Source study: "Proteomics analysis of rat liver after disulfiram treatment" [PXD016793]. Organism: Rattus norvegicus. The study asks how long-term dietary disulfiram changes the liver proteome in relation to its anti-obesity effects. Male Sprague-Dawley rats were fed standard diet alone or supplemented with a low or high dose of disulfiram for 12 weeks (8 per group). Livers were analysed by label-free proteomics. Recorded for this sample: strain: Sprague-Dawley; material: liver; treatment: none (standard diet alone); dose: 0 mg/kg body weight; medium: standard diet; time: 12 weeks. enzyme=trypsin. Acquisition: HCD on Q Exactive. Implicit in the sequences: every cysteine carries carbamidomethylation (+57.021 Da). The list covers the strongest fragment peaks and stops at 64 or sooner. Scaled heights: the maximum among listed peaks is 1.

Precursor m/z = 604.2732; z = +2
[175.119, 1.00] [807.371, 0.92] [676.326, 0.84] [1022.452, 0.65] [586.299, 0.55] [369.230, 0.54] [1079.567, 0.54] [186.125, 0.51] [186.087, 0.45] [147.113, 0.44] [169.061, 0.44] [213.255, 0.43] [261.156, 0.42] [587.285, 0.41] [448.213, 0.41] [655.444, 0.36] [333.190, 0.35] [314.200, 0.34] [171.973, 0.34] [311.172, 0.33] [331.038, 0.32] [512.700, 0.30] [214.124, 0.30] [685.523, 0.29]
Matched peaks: y1 +R 175.119 | y3 +AS 333.190 | y4 +D 448.213 | y6 +VE 676.326 | y7 +M 807.371 | y9 +SQ 1022.452 | b2 +GQ 186.087 | b2-NH3 169.061
Proposed sequence: GQSQMVEDASR [very strong]
Modified residues: none; Formula: C46H78N16O20S; Theoretical neutral mass: 1206.5299 Da; Precursor error: +1.6 ppm; Matched intensity: 44%; Organism: Rattus norvegicus; Residues the ladder does not order: G1-Q2, S3-Q4, V6-E7, A9-S10